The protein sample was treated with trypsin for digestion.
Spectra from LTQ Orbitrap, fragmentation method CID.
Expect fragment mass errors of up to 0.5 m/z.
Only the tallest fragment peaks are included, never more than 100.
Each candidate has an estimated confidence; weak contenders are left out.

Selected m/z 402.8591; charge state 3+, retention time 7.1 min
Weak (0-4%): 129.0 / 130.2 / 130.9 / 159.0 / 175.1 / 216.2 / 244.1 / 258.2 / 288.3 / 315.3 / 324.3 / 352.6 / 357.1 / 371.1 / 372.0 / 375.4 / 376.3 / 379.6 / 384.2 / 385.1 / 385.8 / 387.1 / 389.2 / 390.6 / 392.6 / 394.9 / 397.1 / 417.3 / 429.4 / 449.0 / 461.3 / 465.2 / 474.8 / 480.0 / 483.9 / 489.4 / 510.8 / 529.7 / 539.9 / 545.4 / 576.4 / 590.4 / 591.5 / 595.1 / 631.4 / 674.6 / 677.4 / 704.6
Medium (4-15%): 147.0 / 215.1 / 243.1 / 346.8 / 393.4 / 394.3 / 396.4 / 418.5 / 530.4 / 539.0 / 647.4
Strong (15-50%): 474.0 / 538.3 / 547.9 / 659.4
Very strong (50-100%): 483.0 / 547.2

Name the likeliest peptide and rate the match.
IEEMNEKGEK, 0.99

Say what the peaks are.
| m/z | ion |
|---|---|
| 147.0 | y1 |
| 215.1 | a2 |
| 243.1 | b2 |
| 418.5 | y7^2 |
| 483.0 | y8^2 |
| 538.3 | y9-18^2 |
| 547.2 | y9^2 |
| 590.4 | y5 |
| 591.5 | y5 iso1 |
| 704.6 | y6 |

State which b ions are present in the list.
b2.